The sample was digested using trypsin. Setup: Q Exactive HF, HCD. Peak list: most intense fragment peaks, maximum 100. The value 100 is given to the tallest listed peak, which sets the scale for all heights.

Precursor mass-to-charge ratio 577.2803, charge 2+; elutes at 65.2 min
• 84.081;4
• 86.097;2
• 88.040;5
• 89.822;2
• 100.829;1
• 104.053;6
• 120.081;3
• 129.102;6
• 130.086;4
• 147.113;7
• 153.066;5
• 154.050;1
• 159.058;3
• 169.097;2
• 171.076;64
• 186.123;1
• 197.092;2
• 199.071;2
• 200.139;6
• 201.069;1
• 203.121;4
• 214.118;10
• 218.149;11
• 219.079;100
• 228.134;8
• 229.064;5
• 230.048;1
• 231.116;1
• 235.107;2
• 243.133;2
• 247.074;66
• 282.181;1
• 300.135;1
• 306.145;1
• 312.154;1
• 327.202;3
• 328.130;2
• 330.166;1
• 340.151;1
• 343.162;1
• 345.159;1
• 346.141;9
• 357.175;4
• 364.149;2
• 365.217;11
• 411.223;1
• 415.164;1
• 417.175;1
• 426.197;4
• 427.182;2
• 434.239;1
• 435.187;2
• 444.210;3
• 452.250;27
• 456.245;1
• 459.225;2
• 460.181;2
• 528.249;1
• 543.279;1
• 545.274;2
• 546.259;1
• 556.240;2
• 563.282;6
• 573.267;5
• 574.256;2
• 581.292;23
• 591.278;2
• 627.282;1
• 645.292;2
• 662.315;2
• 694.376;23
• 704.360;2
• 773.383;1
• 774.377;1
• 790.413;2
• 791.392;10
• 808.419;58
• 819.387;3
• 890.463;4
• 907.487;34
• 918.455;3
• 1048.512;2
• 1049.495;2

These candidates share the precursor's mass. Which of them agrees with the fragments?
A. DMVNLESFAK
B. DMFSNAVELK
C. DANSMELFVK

Answer A: DMVNLESFAK.

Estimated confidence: 99%
Fragment ions:
- 84.081: K-NH3 immonium
- 86.097: L/I immonium
- 88.040: a1+
- 104.053: M immonium
- 120.081: F immonium
- 129.102: y1-H2O+
- 130.086: y1-NH3+
- 147.113: y1+
- 186.123: VN-CO internal
- 200.139: y2-H2O+
- 203.121: MV-CO internal
- 214.118: VN internal
- 218.149: y2+
- 219.079: a2+
- 228.134: NL internal
- 229.064: b2-H2O+
- 231.116: MV internal
- 235.107: SF internal
- 243.133: LE internal
- 247.074: b2+
- 306.145: SFA internal
- 312.154: LES-H2O internal
- 327.202: VNL internal
- 328.130: b3-H2O+
- 330.166: LES internal
- 345.159: MVN internal
- 346.141: b3+
- 357.175: NLE internal
- 364.149: ESF internal
- 365.217: y3+
- 434.239: y4-H2O+
- 435.187: ESFA internal
- 444.210: NLES internal
- 452.250: y4+
- 456.245: VNLE internal
- 460.181: b4+
- 545.274: a5+
- 556.240: b5-NH3+
- 563.282: y5-H2O+
- 573.267: b5+
- 581.292: y5+
- 694.376: y6+
- 790.413: y7-H2O+
- 791.392: y7-NH3+
- 808.419: y7+
- 890.463: y8-NH3+
- 907.487: y8+